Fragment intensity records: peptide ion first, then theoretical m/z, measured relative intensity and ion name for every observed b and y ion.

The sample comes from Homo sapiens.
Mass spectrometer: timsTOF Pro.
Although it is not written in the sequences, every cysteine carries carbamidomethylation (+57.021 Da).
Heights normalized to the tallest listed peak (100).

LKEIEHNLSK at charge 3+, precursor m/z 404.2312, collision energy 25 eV
234.145 42 y2
242.186 45 b2
347.229 37 y3
371.229 100 b3
420.732 56 y7^2
432.732 78 b7^2
461.272 20 y4
484.313 58 b4
485.254 26 y8^2
489.274 48 b8^2
549.301 87 y9^2
598.331 71 y5
613.356 59 b5
727.373 73 y6
840.457 37 y7
864.457 10 b7
969.500 49 y8

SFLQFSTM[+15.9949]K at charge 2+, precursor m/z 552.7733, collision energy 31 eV
235.108 17 b2
348.192 100 b3
395.196 38 y3
482.228 41 y4
629.296 46 y5
757.355 55 y6
870.439 83 y7
1017.507 38 y8

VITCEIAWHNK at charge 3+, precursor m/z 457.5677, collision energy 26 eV
261.156 61 y2
398.215 53 y3
474.238 60 b4
579.772 46 y9^2
584.294 35 y4
603.281 11 b5
612.795 65 b10^2
655.331 45 y5
716.365 55 b6
768.415 20 y6
897.458 100 y7
1057.488 39 y8